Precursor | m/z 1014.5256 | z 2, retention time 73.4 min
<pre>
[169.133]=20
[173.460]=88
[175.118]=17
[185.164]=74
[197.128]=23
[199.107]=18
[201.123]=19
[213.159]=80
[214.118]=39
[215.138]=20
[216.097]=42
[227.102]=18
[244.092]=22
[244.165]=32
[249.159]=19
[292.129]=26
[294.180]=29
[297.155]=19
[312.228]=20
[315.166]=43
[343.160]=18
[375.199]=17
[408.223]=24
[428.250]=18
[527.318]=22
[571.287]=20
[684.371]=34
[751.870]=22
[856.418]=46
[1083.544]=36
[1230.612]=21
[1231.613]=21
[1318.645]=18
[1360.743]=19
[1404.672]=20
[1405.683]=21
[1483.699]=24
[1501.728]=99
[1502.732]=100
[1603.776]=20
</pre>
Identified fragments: {"y2 +FK": 294.180, "y3 +N": 408.223, "y4 +Y": 571.287, "y5 +L": 684.371, "y7 +GD": 856.418, "y10 +GGI": 1083.544, "y11 +F": 1230.612, "y13 +SS": 1404.672, "y14 +P": 1501.728, "b2 +IV": 213.159, "b3 +V": 312.228, "b5 +NT": 527.318, "a2": 185.164, "internal-TP": 199.107, "internal-VN": 214.118, "internal-NT": 216.097, "internal-SFG": 292.129, "internal-VNT-H2O": 297.155, "internal-VNT": 315.166, "internal-GIGD": 343.160, "y11 M+1": 1231.613, "y13 M+1": 1405.683, "y14 M+1": 1502.732}
Candidate: IVVNTPSSFGGIGDLYNFK, probability 99%
Elemental formula: C94H142N22O28 | Calculated monoisotopic mass: 2027.0364 Da | Mass error: +0.1 ppm | Neutral mass: 2027.037 Da | Residues whose order the peaks leave open: I1-V2, N4-T5, G10-I12, G13-D14, F18-K19

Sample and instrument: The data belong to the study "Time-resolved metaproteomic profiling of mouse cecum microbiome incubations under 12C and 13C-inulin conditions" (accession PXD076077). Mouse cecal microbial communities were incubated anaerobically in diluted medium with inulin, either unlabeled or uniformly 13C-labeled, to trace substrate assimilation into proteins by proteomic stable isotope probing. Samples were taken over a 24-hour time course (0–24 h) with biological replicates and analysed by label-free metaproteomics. Cecal microbial cells incubated anaerobically at 37 °C in 10-fold diluted Gifu medium with 4 g/l inulin or U-13C-inulin; proteins trypsin-digested; label-free DDA LC-MS/MS on Orbitrap Fusion. The peptides come from proteins digested with trypsin. Instrument: Orbitrap Fusion (fragmentation by HCD).